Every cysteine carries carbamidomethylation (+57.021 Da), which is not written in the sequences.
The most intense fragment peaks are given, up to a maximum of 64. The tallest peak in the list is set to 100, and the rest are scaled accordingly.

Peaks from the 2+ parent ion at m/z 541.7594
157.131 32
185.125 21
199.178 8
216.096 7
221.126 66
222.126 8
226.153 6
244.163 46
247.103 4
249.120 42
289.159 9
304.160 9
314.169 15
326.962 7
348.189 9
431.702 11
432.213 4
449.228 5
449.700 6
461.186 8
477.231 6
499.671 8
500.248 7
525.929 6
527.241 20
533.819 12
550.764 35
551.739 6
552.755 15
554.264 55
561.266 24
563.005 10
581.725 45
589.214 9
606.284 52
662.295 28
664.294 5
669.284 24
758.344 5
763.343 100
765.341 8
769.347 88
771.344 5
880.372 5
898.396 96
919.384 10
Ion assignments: {"289.159": "y2 +NR", "606.284": "y5 +STE", "769.347": "y6 +Y", "898.396": "y7 +E", "449.700": "y7^2", "185.125": "b2 +AL", "314.169": "b3 +E", "477.231": "b4 +Y", "880.372": "y7-H2O", "157.131": "a2"}
Rank 1: ALEYSTENR, high
PTMs: none
Calculated monoisotopic mass: 1081.5040 Da
Bonds covered: 4 of 8
Precursor neutral mass: 1081.504 Da
Order taken from the database: A1-L2, S5-E7, N8-R9

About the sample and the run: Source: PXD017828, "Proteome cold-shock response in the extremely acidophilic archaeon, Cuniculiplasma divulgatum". Origin (species): Cuniculiplasma divulgatum. Recorded for this sample: strain: S5 (JCM 30642T); material: cells; medium: modified DSMZ medium 88. Digestion of the proteins employed trypsin.